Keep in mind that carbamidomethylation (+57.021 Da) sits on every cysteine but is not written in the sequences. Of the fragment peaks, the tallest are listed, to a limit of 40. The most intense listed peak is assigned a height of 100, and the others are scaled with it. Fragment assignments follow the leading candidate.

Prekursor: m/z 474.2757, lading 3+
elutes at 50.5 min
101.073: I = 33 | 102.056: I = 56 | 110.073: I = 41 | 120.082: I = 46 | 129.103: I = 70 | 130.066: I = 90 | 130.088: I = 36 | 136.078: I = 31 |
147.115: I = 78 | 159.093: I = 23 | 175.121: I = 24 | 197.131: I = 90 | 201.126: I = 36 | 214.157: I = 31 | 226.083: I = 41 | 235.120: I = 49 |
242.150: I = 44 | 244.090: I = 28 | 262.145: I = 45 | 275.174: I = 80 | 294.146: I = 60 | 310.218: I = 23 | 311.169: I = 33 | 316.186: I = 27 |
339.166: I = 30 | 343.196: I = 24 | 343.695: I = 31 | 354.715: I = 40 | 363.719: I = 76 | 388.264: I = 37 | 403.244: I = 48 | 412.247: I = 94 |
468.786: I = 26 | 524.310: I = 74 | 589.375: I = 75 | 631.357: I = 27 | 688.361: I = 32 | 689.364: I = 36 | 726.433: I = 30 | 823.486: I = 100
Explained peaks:
y1+ +R	175.121
y5+	589.375
y6+ +H	726.433
y6++	363.719
y7+ +P	823.486
y7++	412.247
y8++ +L	468.786
b2+ +EN	244.090
y6-H2O++	354.715
y7-H2O++	403.244
y9-NH3++	524.310
b2-H2O+	226.083
b3-H2O+	339.166
a1+	102.056
int LS	201.126
int IQ-CO	214.157
int PH	235.120
int IQ	242.150
imm. Q	101.073
imm. H	110.073
Potential peptides:
  ENIQLPHTLLSR - confident, 99%
Mods: none; Formula: C62H105N19O19; Explained intensity: 52%; Bonds covered: 6 of 11; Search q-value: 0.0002; Protein match: DNA replication licensing factor MCM4 (MCM4, P33991); Species: Homo sapiens; Measured neutral mass: 1419.805 Da; Residues the ladder does not order: E1-N2, I3-Q4, T8-S11

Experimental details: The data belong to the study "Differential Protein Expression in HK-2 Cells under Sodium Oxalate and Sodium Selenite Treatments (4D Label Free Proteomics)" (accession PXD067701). Species sampled: Homo sapiens. Sample details: strain: HK-2; material: cells. The protease here was trypsin. Fragmentation was carried out by HCD, with Q Exactive as the instrument.